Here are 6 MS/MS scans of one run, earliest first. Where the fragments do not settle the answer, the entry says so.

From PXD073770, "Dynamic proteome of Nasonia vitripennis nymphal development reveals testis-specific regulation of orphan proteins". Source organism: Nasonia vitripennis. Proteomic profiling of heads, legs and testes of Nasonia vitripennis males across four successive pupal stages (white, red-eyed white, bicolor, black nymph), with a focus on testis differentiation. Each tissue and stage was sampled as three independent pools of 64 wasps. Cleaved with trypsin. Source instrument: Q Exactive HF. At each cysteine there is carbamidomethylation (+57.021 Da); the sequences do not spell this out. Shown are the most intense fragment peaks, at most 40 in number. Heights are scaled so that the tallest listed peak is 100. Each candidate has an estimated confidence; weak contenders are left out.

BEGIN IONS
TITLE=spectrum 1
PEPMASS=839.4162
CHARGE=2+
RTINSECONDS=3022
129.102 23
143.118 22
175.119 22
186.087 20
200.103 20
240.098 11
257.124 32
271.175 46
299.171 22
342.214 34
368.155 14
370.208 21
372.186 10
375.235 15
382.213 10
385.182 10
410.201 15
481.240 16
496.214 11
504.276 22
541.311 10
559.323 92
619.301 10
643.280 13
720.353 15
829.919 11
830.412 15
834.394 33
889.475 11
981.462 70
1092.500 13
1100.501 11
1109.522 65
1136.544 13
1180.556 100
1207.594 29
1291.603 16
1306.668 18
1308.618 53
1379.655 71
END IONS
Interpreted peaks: y5 at 559.323; y9 at 889.475; b2 +QQ at 257.124; b3 +Q at 385.182; y1-H2O at 129.102; b2-NH3 at 240.098; b3-NH3 at 368.155; b4-NH3 at 496.214; b5-NH3 at 643.280; prec-H2O²⁺ at 830.412
Proposed peptide: QQQQFQ(deam)SSGVPPFAK 0.30; or QQQQFQSSGVPPFAK isolated at M+1 0.30; or QQQQ(deam)FQSSGVPPFAK 0.20
Species: Nasonia vitripennis | Precursor neutral mass: 1676.818 Da

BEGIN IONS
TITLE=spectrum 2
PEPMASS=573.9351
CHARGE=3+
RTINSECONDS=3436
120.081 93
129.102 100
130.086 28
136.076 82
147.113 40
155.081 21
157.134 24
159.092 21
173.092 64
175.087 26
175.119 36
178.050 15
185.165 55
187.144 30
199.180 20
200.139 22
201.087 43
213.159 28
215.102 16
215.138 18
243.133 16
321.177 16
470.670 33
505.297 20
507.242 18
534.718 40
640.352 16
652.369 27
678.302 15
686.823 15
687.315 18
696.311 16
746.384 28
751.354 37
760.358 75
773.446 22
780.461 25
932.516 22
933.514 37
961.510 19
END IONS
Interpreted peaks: y1 +K at 147.113; y3 +SS at 321.177; y5 +AL at 505.297; y6 +F at 652.369; y7 +K at 780.461; y12²⁺ at 686.823; y13²⁺ +F at 760.358; y13³⁺ at 507.242; b2 +AE at 201.087; b9²⁺ at 534.718; y1-H2O at 129.102; y1-NH3 at 130.086; y13-H2O²⁺ at 751.354; a2 at 173.092; F immonium at 120.081
Proposed peptide: AEFNVEPDKFALSSK with a calcium ion in place of two protons (+37.947 Da) (unlocalised) 0.90
Species: Nasonia vitripennis | Precursor neutral mass: 1718.783 Da

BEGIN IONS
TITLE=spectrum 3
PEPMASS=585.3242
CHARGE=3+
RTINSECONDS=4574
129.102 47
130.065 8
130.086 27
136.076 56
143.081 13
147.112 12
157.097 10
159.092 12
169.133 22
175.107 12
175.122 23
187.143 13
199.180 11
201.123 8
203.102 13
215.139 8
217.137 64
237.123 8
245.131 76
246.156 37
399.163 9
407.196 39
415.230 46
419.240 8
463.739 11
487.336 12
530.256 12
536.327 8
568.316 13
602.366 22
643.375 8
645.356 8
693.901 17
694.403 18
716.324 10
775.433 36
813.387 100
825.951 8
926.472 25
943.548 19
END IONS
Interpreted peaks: y1 +R at 175.122; y4 +ALK at 487.336; y5 +D at 602.366; y8 +DLI at 943.548; y9²⁺ +K at 536.327; y11²⁺ +DV at 643.375; y12²⁺ +T at 693.901; y13²⁺ +Y at 775.433; y14²⁺ +T at 825.951; b2 +TT at 203.102; a2 at 175.107; Y immonium at 136.076; y12²⁺ 13C at 694.403
Proposed peptide: TTYTDVKDLIDALKR isolated at M+2 0.99
Mods: none | Backbone bonds with an ion: 9 of 14 | Species: Nasonia vitripennis | Precursor neutral mass: 1752.951 Da (M+2 peak)

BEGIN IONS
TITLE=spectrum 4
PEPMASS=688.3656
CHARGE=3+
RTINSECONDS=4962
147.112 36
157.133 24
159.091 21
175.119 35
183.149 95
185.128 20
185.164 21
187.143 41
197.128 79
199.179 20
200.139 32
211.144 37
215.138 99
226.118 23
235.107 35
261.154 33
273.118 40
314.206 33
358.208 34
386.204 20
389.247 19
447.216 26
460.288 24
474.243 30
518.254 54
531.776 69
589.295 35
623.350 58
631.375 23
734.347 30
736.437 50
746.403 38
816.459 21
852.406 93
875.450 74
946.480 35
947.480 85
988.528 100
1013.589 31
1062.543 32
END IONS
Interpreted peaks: no assignments
Proposed peptide: unassigned
Precursor neutral mass: 2062.075 Da

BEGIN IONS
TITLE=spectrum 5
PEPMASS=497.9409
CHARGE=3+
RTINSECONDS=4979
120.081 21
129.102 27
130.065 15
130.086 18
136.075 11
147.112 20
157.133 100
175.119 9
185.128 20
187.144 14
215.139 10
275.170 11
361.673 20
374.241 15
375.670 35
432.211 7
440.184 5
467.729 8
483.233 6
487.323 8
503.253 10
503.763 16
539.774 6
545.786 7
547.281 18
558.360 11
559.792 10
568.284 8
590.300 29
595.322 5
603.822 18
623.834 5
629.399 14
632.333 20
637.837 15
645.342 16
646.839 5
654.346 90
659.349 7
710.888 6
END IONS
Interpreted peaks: y1 +K at 147.112; y3 +GA at 275.170; y4 +V at 374.241; y5 +L at 487.323; y6 +A at 558.360; y7 +A at 629.399; y10²⁺ +PE(ca)L at 503.763; y11²⁺ +S at 547.281; y12²⁺ +L at 603.822; y13²⁺ +T at 654.346; y14²⁺ +I at 710.888; b2 +AI at 185.128; y1-H2O at 129.102; y1-NH3 at 130.086; y13-H2O²⁺ at 645.342; a2 at 157.133; internal IT-CO at 187.144; internal IT at 215.139
Proposed peptide: AITLSPELAALVGAK + a calcium ion in place of two protons (+37.947 Da) (site open) 0.90
Species: Nasonia vitripennis | Precursor neutral mass: 1490.801 Da

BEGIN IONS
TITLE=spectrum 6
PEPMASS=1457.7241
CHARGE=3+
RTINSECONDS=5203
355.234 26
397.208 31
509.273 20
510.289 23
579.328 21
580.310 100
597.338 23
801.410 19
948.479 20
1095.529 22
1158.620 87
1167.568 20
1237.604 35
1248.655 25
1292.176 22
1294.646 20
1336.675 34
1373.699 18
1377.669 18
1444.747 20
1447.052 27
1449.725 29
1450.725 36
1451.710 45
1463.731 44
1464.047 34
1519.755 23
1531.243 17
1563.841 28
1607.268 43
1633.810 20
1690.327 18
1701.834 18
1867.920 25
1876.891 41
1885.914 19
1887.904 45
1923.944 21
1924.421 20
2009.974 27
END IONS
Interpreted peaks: y3 +YSK at 397.208; y4 +L at 510.289; y6 +YQ at 801.410; y7 +F at 948.479; y9 +PI at 1158.620; y22²⁺ at 1248.655; y23²⁺ +S at 1292.176; y24²⁺ +Y at 1373.699; y26²⁺ +YE at 1519.755; y29²⁺ +NNI at 1690.327; y32²⁺ +PE(na)F at 1887.904; b3 +QLL at 355.234; b6 +GNA at 597.338; b29²⁺ at 1607.268; b5-NH3 at 509.273; b6-H2O at 579.328; b6-NH3 at 580.310; prec-H2O³⁺ at 1451.710
Proposed peptide: QLLGNAPEFNNIYEYSPSALELGQTAVRDPIFYQLYSK plus a sodium ion in place of a proton (+21.982 Da), site not determined 0.40
Precursor neutral mass: 4370.150 Da